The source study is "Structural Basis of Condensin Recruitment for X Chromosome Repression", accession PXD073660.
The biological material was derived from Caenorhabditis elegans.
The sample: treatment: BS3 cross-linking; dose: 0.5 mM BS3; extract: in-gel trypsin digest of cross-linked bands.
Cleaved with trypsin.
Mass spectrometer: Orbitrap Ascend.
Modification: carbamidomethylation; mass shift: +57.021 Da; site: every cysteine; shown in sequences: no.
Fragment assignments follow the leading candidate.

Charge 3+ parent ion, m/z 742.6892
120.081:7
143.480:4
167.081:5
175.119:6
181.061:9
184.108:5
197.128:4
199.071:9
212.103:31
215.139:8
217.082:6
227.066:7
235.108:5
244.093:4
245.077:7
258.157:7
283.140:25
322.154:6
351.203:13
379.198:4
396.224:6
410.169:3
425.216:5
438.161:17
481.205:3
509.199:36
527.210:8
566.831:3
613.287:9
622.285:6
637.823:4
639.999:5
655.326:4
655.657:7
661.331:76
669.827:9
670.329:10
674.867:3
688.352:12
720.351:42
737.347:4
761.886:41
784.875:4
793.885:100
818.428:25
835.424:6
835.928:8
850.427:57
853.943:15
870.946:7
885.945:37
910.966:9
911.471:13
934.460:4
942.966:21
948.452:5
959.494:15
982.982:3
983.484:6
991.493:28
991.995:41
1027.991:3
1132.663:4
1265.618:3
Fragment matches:
- 175.119: y1 +R
- 322.154: y2 +M(+15.99)
- 425.216: y6²⁺
- 613.287: y9²⁺ +FND
- 669.827: y10²⁺ +L
- 720.351: y11²⁺ +T
- 793.885: y12²⁺ +F
- 850.427: y13²⁺ +L
- 885.945: y14²⁺ +A
- 942.966: y15²⁺ +N
- 991.493: y16²⁺ +P
- 661.331: y16³⁺
- 245.077: b2 +ED
- 527.210: b5 +PNA
- 258.157: y2-CH4SO
- 637.823: y10-CH4SO²⁺
- 688.352: y11-CH4SO²⁺
- 761.886: y12-CH4SO²⁺
- 784.875: y12-H2O²⁺
- 818.428: y13-CH4SO²⁺
- 853.943: y14-CH4SO²⁺
- 910.966: y15-CH4SO²⁺
- 934.460: y15-NH3²⁺
- 959.494: y16-CH4SO²⁺
- 982.982: y16-NH3²⁺
- 227.066: b2-H2O
- 438.161: b4-H2O
- 509.199: b5-H2O
- 622.285: b6-H2O
- 983.484: b9-H2O
- 217.082: a2
- 184.108: int. PN-CO
- 197.128: int. TL-H2O
- 212.103: int. PN
- 215.139: int. TL
- 283.140: int. PNA
- 396.224: int. PNAL
- 120.081: immonium F
- 670.329: y10²⁺ iso1
- 911.471: y15-CH4SO²⁺ iso1
- 991.995: y16²⁺ iso1
Suggested sequence: EDPNALFTLFNDRIEEM(+15.99)R (confidence 99%)
Mods: oxidation on M17
Molecular formula: C96H148N26O33S
Precursor error: +1.6 ppm
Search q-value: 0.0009
Organism: Caenorhabditis elegans